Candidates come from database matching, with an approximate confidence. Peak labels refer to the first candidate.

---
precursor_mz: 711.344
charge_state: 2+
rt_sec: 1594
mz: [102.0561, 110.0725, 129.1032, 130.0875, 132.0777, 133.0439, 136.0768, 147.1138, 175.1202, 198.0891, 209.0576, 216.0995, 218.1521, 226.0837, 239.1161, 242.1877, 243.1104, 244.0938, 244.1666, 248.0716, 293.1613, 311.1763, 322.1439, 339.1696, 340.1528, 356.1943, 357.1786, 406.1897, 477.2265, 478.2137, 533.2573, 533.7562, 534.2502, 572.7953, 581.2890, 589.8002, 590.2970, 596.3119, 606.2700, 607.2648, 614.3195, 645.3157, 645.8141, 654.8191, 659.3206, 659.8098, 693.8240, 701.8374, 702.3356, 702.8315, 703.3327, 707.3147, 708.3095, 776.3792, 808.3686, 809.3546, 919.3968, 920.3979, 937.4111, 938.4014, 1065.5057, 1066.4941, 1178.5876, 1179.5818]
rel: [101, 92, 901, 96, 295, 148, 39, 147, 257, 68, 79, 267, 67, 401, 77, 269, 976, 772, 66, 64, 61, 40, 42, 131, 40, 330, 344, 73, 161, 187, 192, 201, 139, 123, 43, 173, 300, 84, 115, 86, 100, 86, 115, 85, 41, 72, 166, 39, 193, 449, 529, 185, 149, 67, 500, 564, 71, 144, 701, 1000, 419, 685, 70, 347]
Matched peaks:
imm. E	102.0561
imm. C(cam)	133.0439
y1	175.1202
a2	216.0995
b2-H2O	226.0837
b2	244.0938
b3-H2O	339.1696
b3-NH3	340.1528
b3	357.1786
y3	406.1897
y4	477.2265
y9(2+)	533.2573
y9(2+) iso1	533.7562
y10-NH3(2+)	581.2890
y10(2+)	589.8002
b5-H2O	596.3119
y5	606.2700
b5	614.3195
y11-NH3(2+)	645.3157
y11-NH3(2+) iso1	645.8141
p-H2O(2+)	702.3356
p-NH3(2+)	702.8315
p-NH3(2+) iso1	703.3327
y6	707.3147
y7	808.3686
y8-H2O	919.3968
y8	937.4111
y9	1065.5057
y10	1178.5876
Peptide: N(deam)QLKETTEAAC(cam)R
Conf.: 65%
Lower-ranked matches: NQ(deam)LKETTEAAC(cam)R, probability 30%
Protein's organism: Homo sapiens
Measured neutral mass: 1420.673 Da

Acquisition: The sample material stems from Homo sapiens. Conditions of this sample: method: Q Exactive, LC-MS/MS. The sample was digested using trypsin. The experiment used HCD for fragmentation.